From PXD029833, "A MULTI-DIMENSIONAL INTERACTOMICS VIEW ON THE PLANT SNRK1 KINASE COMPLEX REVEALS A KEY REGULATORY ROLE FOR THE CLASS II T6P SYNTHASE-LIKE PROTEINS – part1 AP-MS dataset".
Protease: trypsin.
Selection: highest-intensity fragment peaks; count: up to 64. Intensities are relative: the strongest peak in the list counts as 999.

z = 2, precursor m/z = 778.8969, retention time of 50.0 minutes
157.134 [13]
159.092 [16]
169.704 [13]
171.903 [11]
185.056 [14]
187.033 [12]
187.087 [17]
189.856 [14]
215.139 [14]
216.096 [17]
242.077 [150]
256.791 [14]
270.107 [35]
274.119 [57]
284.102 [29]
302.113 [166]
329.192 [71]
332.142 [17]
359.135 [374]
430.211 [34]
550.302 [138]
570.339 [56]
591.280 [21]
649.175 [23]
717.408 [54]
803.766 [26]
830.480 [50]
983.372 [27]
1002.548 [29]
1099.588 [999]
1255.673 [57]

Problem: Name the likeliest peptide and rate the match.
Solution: DWGVPGDLFGALPGR
Certainty: 99%

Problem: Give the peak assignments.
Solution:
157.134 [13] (?)
159.092 [16] (Imm-W)
169.704 [13] (?)
171.903 [11] (?)
185.056 [14] (?)
187.033 [12] (?)
187.087 [17] (?)
189.856 [14] (?)
215.139 [14] (?)
216.096 [17] (?)
242.077 [150] (?)
256.791 [14] (?)
270.107 [35] (internal-PGD)
274.119 [57] (a2)
284.102 [29] (b2-H2O)
302.113 [166] (b2)
329.192 [71] (y3)
332.142 [17] (?)
359.135 [374] (b3)
430.211 [34] (?)
550.302 [138] (y11²⁺)
570.339 [56] (y6)
591.280 [21] (?)
649.175 [23] (?)
717.408 [54] (y7)
803.766 [26] (?)
830.480 [50] (y8)
983.372 [27] (?)
1002.548 [29] (y10)
1099.588 [999] (y11)
1255.673 [57] (y13)

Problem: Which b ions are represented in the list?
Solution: b2 and b3.